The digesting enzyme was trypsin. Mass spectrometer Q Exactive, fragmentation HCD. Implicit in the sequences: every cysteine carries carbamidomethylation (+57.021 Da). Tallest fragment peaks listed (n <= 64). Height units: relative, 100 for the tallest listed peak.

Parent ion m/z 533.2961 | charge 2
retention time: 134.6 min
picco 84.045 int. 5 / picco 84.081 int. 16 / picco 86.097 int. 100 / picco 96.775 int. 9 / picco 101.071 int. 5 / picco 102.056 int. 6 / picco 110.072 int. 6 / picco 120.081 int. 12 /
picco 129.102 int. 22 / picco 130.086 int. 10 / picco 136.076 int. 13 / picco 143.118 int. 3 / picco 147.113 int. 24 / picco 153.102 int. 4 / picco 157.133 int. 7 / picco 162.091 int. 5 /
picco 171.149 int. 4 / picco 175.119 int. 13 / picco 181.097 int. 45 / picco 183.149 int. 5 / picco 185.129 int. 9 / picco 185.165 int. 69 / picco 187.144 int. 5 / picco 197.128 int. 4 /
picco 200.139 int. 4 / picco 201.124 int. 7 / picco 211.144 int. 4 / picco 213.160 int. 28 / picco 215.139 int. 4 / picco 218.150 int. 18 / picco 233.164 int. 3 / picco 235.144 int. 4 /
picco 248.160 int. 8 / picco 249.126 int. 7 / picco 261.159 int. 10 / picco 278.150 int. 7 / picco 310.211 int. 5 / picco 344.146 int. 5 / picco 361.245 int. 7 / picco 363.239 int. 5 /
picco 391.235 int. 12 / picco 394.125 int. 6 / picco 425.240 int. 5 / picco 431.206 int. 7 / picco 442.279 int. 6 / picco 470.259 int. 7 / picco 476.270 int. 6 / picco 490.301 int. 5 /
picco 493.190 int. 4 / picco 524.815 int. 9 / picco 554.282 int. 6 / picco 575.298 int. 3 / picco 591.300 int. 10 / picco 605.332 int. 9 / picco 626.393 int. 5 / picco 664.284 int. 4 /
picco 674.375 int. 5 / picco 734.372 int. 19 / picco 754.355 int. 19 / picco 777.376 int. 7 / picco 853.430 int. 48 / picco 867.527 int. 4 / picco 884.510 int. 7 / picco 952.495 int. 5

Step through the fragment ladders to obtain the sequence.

The precursor is at m/z 533.2961, its charge is 2+, and its neutral mass is 1064.578 Da.

y series, read from the C-terminus, beginning at water plus a proton (19.018):
y1 147.113: +128.095 = K
y2 248.160: +101.047 = T
y3 361.245: +113.085 = L/I
y4 476.270: +115.025 = D
y5 591.300: +115.030 = D
y6 754.355: +163.055 = Y
y7 853.430: +99.075 = V
y8 952.495: +99.065 = V
Going from the last y ion to the whole peptide (MH+): 113.09 = L/I

Record: peptide LVVYDDLTK, matched; mass 1064.575 Da, calculated. These steps cannot tell L from I.

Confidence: confident
Matched peaks: 84.081 imm. K-NH3 | 86.097 imm. L/I | 129.102 y1-H2O | 130.086 y1-NH3 | 136.076 imm. Y | 147.113 y1 | 185.165 a2 | 187.144 int. LT-CO | 197.128 int. LT-H2O | 213.160 b2 | 215.139 int. LT | 248.160 y2 | 344.146 int. DDL | 361.245 y3 | 394.125 int. YDD | 476.270 y4 | 493.190 int. VYDD | 591.300 y5 | 754.355 y6 | 853.430 y7 | 952.495 y8